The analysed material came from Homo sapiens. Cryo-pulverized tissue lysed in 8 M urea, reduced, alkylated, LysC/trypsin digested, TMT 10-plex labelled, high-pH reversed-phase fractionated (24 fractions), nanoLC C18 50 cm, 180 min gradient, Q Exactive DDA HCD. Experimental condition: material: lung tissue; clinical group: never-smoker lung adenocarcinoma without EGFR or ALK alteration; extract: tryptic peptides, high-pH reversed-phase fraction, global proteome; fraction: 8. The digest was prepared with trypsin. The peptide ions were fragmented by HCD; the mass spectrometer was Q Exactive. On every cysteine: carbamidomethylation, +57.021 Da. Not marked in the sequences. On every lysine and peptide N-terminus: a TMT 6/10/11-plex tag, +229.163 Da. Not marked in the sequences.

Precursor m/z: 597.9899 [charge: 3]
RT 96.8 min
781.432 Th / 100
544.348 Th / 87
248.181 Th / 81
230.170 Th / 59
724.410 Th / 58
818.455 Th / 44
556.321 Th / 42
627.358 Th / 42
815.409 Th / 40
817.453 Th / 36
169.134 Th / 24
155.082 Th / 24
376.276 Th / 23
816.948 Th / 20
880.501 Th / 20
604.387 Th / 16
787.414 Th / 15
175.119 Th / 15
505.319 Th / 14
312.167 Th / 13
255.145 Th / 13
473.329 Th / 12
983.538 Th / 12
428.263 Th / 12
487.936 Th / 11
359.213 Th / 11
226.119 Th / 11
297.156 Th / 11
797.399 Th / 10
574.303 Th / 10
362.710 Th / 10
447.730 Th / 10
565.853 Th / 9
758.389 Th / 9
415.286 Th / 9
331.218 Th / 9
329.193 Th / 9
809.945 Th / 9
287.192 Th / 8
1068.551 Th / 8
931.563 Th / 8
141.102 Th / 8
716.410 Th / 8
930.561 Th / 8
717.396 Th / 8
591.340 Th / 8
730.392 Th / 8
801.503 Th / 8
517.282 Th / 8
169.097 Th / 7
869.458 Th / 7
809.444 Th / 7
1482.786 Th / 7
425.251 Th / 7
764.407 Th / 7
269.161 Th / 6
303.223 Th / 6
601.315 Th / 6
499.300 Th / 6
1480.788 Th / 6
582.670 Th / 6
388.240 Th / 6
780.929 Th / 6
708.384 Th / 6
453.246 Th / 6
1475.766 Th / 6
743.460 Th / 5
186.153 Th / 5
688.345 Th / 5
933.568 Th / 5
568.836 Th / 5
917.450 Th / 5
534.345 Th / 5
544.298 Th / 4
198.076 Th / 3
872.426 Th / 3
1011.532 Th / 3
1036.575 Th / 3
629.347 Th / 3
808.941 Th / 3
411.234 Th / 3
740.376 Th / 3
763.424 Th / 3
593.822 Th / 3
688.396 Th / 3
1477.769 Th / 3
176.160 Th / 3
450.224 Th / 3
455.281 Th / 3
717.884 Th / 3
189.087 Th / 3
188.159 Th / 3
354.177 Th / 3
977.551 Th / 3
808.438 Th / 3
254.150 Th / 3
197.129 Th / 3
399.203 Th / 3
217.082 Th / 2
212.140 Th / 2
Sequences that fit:
1. GETGPSGPVGPAGAVGPR (high)
PTMs: only the fixed ones
Theoretical neutral mass: 1790.9478 Da
Precursor mass error: +0.0 ppm
Bonds covered: 14 of 17
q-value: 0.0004
Protein: Collagen alpha-2(I) chain (COL1A2, P08123)
Organism: Homo sapiens
Order taken from the database: E2-T3, P5-S6, G16-P17
Peaks accounted for: {"y1": 175.119, "GPA internal": 226.119, "whole tag": 230.170, "GPV internal": 254.150, "y2-NH3": 255.145, "b1": 287.192, "PAGA internal": 297.156, "y3-NH3": 312.167, "y3": 329.193, "y8++": 362.710, "a2": 388.240, "y4-NH3": 411.234, "y4": 428.263, "PAGAVG internal": 453.246, "y5": 499.300, "b3": 517.282, "y6": 556.321, "b4": 574.303, "y14-NH3++": 601.315, "y7": 627.358, "y8": 724.410, "a6": 730.392, "b6-H2O": 740.376, "b6": 758.389, "y9-NH3": 764.407, "y9": 781.432, "a7": 787.414, "b7-H2O": 797.399, "b7": 815.409, "y10": 880.501, "y11": 977.551, "a9": 983.538, "b9": 1011.532, "b10": 1068.551}